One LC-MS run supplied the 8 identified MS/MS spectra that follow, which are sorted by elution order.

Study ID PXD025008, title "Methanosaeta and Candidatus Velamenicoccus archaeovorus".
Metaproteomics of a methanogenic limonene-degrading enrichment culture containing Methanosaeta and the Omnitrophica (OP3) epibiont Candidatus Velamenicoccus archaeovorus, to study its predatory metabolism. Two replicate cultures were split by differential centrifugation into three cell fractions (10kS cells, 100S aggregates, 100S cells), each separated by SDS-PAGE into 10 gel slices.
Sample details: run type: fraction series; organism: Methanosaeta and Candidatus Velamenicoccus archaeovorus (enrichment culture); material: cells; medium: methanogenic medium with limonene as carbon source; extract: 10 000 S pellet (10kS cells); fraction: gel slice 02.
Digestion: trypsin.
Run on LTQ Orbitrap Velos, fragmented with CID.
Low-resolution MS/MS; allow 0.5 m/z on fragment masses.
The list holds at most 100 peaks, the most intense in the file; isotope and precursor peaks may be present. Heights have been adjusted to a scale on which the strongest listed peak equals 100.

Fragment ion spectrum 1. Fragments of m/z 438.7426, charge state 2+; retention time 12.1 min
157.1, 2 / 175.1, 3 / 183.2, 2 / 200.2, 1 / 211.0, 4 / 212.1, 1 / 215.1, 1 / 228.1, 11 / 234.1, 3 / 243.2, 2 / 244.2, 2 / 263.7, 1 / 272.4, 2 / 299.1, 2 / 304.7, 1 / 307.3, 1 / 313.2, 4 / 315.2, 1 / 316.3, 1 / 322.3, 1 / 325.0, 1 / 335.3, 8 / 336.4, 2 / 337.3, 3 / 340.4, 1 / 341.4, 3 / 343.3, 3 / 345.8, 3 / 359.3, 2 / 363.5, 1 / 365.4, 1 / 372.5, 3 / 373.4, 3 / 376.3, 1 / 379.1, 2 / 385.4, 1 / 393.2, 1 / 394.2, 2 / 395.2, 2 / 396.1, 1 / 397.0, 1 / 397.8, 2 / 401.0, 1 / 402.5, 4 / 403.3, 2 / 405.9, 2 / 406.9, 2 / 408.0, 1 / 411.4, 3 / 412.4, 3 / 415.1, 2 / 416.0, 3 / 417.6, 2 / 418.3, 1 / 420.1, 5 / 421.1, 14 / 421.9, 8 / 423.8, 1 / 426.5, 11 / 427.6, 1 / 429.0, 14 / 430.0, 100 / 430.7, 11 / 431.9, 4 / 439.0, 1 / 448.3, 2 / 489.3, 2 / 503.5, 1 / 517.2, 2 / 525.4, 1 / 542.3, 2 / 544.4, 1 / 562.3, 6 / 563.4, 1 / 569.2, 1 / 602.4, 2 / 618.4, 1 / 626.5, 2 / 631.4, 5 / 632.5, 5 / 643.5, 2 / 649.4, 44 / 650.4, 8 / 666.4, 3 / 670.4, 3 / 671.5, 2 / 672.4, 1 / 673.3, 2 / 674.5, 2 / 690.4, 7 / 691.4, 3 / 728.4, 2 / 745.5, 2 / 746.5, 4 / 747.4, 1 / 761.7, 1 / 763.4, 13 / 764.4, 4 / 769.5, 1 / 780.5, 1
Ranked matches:
1. INSNITSK (0.99)
Peaks accounted for:
430.0,prec-H2O^2
649.4,y6
429.0,b4
763.4,y7
228.1,b2
650.4,y6 isotope
335.3,y3
562.3,y5
631.4,y6-H2O
746.5,y7-NH3
764.4,y7 isotope
211.0,b2-NH3
234.1,y2
745.5,y7-H2O
626.5,b6-NH3
747.4,y7-NH3 isotope
563.4,y5 isotope

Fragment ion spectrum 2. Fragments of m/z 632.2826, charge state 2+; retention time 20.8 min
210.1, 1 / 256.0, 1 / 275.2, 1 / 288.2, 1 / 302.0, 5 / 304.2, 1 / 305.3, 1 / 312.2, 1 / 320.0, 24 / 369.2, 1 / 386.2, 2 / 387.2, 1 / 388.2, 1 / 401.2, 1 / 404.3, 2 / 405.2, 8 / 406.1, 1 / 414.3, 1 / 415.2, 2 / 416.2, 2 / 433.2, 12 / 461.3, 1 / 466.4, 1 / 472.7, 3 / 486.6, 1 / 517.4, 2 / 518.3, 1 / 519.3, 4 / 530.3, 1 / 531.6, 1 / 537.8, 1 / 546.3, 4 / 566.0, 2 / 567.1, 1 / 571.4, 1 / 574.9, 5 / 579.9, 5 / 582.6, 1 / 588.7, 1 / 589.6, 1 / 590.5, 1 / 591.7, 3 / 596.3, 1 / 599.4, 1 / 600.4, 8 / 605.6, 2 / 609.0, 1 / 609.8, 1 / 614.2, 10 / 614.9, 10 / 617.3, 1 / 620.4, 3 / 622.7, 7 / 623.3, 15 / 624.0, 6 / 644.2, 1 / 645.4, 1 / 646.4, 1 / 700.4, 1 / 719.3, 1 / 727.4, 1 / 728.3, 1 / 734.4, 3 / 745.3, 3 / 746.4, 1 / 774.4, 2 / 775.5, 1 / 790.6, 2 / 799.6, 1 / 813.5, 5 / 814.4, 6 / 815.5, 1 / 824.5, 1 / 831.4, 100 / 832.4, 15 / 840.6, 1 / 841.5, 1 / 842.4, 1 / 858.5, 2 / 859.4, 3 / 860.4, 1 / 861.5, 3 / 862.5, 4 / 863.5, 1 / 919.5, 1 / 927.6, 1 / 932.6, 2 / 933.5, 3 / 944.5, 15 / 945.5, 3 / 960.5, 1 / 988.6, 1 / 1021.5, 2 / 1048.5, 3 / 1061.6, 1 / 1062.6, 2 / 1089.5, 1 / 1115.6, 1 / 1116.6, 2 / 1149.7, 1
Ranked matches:
1. DGM[Oxidation]LPNTNTER (0.99)
Peaks accounted for:
831.4,y7
320.0,b3
623.3,prec-H2O^2
832.4,y7 isotope
944.5,y8
433.2,b4
405.2,y3 or a4
814.4,y7-NH3
813.5,y7-H2O
574.9,y10^2
302.0,b3-H2O
546.3,y9^2
519.3,y4
745.3,b7
472.7,y8^2
620.4,y5
859.4,b8
734.4,y6
945.5,y8 isotope
415.2,b4-H2O
746.4,b7 isotope
815.5,y7-NH3 isotope
860.4,b8 isotope

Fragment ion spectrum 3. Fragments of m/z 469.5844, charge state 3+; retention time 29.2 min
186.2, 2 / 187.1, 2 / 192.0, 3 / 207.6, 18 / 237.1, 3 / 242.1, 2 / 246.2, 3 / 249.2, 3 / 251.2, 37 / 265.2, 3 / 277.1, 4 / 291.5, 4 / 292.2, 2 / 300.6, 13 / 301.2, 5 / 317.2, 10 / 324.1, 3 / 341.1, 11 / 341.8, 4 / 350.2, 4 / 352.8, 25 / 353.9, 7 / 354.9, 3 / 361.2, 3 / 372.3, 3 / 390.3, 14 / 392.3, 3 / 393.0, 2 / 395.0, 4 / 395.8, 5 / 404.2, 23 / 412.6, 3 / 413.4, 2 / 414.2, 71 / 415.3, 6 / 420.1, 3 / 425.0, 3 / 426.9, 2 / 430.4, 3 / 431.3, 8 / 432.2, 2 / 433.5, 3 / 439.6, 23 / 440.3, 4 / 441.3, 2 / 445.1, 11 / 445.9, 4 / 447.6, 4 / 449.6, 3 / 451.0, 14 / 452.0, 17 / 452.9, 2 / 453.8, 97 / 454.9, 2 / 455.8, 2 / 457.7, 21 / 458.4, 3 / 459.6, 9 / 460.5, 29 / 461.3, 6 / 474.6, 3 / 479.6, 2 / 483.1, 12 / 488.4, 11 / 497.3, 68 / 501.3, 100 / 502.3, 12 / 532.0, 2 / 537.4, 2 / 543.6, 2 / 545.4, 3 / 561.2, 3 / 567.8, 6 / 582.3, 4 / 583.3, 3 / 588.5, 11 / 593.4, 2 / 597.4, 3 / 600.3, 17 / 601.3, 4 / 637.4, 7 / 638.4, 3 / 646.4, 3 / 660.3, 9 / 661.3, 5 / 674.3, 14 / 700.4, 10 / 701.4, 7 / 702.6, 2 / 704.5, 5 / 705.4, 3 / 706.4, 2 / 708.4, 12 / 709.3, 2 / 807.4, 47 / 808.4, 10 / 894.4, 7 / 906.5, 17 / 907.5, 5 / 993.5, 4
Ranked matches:
1. NVHEIDVVSPAAR (0.99)
Peaks accounted for:
501.3,y5
453.8,b8^2
414.2,y4
497.3,b9^2
807.4,b7
251.2,y5^2
404.2,b7^2
207.6,y4^2
600.3,y6
906.5,b8
300.6,y6^2
708.4,b6
502.3,y5 isotope
488.4,b9-H2O^2
588.5,y11-H2O^2
317.2,y3
808.4,b7 isotope
415.3,y4 isotope
907.5,b8 isotope
601.3,y6 isotope
350.2,y7^2
993.5,b9
246.2,y2
186.2,a2
709.3,b6 isotope

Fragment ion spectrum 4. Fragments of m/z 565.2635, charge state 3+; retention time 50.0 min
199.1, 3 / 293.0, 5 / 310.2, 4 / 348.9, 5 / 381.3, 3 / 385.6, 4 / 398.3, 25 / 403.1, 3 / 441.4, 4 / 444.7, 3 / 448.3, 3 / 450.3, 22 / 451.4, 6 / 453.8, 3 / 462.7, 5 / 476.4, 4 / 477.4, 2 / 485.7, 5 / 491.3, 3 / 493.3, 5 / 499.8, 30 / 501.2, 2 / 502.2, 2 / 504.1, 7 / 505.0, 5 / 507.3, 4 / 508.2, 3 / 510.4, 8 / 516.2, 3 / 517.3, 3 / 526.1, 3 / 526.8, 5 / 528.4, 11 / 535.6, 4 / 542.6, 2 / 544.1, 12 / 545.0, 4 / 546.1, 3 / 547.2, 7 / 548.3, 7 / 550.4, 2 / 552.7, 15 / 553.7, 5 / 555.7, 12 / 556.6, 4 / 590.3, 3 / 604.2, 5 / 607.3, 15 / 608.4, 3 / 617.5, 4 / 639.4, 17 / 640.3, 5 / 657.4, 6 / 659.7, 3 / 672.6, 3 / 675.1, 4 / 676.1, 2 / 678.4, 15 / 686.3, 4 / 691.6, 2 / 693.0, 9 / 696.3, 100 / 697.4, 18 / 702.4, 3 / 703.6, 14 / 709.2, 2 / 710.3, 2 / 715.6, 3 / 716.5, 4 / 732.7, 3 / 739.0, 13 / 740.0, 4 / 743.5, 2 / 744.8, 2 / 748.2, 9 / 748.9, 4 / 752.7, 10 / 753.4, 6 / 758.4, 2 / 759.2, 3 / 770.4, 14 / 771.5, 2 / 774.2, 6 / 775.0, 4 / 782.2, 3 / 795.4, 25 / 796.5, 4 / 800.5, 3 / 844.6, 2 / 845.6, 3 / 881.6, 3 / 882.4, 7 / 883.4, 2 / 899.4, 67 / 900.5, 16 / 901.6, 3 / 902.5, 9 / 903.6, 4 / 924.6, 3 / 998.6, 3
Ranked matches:
1. VVNYMYEVGEEAYK (0.99)
Peaks accounted for:
696.3,y6
899.4,b7
499.8,b8^2
398.3,y7^2
795.4,y7
450.3,b7^2
697.4,y6 isotope
639.4,y5
900.5,b7 isotope
678.4,y6-H2O
607.3,b5
770.4,b6
544.1,y9^2
528.4,b9^2
748.2,y12^2
693.0,b12^2
510.4,y4
640.3,y5 isotope
310.2,y2
796.5,y7 isotope
590.3,b5-NH3
998.6,b8
381.3,y3
608.4,b5 isotope
771.5,b6 isotope

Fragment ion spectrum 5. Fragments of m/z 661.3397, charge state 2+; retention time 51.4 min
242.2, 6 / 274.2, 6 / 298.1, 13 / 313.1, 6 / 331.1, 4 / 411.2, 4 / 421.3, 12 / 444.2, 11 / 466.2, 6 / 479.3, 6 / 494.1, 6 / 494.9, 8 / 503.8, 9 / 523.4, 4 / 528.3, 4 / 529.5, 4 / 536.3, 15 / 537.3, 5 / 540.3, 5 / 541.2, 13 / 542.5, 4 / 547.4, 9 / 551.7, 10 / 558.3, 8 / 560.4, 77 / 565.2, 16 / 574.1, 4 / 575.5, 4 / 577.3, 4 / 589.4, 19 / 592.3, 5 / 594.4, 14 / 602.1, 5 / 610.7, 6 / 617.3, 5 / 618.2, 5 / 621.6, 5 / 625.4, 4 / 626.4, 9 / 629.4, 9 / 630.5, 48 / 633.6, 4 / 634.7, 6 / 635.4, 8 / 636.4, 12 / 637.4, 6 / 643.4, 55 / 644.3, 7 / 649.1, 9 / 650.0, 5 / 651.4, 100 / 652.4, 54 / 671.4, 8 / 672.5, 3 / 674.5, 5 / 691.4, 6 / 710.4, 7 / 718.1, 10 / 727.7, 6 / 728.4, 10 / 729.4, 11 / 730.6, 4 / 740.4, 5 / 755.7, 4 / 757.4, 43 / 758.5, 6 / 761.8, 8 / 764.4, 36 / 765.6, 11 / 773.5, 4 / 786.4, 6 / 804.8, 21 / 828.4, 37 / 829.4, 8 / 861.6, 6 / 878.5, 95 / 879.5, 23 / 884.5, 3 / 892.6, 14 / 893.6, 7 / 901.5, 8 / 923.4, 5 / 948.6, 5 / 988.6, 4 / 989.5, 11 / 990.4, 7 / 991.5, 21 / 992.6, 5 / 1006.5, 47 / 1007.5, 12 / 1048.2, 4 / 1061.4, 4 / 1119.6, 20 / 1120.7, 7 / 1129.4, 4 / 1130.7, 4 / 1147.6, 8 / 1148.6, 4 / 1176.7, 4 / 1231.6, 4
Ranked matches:
1. TTLQNIDDFVR (0.99)
Peaks accounted for:
651.4,y5
878.5,y7
560.4,y9^2
1006.5,y8
764.4,y6
879.5,y7 isotope
1119.6,y9
536.3,y4
298.1,b3-H2O
541.2,b5-NH3
421.3,y3
1007.5,y8 isotope
989.5,y8-NH3
444.2,b4
765.6,y6 isotope
503.8,y8^2
494.9,y8-H2O^2
671.4,b6
558.3,b5
1147.6,b10
901.5,b8
1120.7,y9 isotope
990.4,y8-NH3 isotope
786.4,b7
274.2,y2
537.3,y4 isotope
540.3,b5-H2O
1148.6,b10 isotope
988.6,y8-H2O
672.5,b6 isotope

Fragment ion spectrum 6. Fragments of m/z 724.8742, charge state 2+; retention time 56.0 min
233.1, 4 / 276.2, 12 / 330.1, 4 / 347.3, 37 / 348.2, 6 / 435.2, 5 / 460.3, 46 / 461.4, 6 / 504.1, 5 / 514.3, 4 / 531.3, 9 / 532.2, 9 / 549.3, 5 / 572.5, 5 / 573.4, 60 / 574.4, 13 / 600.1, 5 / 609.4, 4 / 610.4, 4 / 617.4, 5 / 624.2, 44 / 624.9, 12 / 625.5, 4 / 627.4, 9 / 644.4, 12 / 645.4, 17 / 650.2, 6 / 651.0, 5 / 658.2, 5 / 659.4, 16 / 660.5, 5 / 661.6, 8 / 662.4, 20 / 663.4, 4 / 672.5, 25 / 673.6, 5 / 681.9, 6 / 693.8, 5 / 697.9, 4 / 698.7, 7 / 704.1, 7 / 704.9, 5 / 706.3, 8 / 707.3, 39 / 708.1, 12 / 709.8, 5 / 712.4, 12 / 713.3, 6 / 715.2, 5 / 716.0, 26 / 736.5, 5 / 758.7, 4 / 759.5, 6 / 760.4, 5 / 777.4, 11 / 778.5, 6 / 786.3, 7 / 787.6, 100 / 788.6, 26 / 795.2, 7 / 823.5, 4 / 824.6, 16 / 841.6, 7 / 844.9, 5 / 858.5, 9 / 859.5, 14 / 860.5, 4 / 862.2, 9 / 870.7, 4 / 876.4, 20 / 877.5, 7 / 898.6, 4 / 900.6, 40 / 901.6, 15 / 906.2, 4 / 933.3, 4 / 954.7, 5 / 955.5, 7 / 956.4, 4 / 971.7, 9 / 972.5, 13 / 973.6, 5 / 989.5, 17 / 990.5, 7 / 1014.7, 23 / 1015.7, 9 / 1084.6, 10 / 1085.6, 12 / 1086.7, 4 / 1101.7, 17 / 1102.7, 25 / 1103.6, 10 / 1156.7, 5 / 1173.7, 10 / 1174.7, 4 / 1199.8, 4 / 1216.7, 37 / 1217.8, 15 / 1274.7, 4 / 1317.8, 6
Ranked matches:
1. MTDSNLDVLLATR (0.99)
Peaks accounted for:
787.6,y7
573.4,y5
460.3,y4
900.6,y8
347.3,y3
1216.7,y11
716.0,prec-H2O^2
788.6,y7 isotope
1102.7,b10
672.5,y6
1014.7,y9
662.4,b6
876.4,b8
645.4,b6-NH3
1101.7,y10
989.5,b9
659.4,y12^2
901.6,y8 isotope
1217.8,y11 isotope
859.5,b8-NH3
972.5,b9-NH3
574.4,y5 isotope
1085.6,b10-NH3
644.4,b6-H2O
276.2,y2
777.4,b7
1103.6,b10 isotope
1173.7,b11
1084.6,b10-H2O
532.2,b5-NH3
1015.7,y9 isotope
858.5,b8-H2O
531.3,b5-H2O
990.5,b9 isotope
877.5,b8 isotope
348.2,b3
778.5,b7 isotope
461.4,y4 isotope
1317.8,y12
973.6,b9-NH3 isotope
673.6,y6 isotope
435.2,b4
549.3,b5
1156.7,b11-NH3
860.5,b8-NH3 isotope
1174.7,b11 isotope
663.4,b6 isotope
1274.7,b12
233.1,b2
1086.7,b10-NH3 isotope

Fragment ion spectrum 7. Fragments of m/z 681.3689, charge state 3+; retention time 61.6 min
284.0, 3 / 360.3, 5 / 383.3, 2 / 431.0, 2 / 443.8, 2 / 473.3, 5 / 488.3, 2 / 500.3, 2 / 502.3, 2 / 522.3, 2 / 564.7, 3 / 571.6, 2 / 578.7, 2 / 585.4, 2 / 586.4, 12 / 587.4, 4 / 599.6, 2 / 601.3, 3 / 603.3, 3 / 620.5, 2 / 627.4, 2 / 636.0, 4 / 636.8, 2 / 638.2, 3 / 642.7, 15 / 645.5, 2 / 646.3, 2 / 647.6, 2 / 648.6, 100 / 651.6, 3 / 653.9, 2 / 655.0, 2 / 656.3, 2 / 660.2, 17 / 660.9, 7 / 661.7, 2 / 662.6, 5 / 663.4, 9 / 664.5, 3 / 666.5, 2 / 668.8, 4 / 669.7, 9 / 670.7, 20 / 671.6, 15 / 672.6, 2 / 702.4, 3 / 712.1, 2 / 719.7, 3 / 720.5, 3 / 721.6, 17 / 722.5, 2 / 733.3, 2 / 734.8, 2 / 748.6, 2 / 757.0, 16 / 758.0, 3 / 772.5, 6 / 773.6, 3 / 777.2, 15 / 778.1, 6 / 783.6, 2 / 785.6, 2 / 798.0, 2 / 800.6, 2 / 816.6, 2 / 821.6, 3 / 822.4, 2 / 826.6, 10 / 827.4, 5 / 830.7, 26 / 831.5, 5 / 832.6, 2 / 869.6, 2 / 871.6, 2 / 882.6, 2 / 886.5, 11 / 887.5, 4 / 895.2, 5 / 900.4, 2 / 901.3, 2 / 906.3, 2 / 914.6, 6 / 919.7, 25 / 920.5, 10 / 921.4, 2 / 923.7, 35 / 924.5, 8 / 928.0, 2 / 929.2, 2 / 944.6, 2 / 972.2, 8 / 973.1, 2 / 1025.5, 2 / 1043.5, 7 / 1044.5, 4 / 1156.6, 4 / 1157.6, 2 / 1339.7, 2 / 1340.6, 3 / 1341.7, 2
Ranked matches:
1. VPGEFATPDEINSVILGKR (0.99)
Peaks accounted for:
648.6,y18^3
923.7,y17^2
830.7,y15^2
721.6,y13^2
757.0,y14^2
642.7,y18-H2O^3 or y18-NH3^3
586.4,y5
886.5,y8
972.2,y18^2
1043.5,b10
772.5,y7
473.3,y4
360.3,y3
887.5,y8 isotope
587.4,y5 isotope
1044.5,b10 isotope
1156.6,b11
702.4,b7
601.3,b6
773.6,y7 isotope
502.3,a5
443.8,y8^2
383.3,b4
522.3,b10^2
1157.6,b11 isotope

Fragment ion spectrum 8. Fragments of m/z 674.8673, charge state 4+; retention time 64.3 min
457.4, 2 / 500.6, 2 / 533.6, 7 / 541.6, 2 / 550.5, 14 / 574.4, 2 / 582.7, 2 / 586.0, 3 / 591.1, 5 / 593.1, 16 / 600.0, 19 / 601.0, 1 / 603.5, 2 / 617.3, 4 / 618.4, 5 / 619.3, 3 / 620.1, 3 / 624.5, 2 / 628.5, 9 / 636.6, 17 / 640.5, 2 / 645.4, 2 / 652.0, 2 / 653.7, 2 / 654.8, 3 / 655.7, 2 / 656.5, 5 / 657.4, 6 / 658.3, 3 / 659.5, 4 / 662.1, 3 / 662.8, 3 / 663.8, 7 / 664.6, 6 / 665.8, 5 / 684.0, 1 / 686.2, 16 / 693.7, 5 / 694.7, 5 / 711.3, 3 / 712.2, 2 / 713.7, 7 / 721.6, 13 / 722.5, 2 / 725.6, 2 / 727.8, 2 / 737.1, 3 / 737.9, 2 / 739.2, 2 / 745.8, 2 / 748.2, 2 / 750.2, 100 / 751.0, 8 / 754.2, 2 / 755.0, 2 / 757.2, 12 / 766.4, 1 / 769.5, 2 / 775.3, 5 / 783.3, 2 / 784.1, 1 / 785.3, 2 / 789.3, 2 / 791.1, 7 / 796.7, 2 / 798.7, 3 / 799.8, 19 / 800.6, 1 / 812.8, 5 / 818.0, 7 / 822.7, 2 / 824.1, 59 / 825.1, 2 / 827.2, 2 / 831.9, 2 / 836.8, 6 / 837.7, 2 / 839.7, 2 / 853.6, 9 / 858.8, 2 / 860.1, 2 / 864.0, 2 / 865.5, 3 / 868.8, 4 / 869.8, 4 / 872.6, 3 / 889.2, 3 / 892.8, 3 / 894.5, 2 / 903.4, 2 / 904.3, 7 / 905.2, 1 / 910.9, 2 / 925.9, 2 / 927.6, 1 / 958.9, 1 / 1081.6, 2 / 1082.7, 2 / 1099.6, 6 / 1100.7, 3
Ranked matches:
1. NLVRPFADGEVGAVSGDLILGGDLRR (0.99)
Peaks accounted for:
750.2,y15^2
824.1,y24^3
600.0,b11^2
799.8,y16^2
636.6,y12^2
593.1,y11^2
686.2,y13^2
550.5,b10^2
721.6,y14^2
757.2,b15^2
628.5,b12^2
1099.6,b10
1100.7,b10 isotope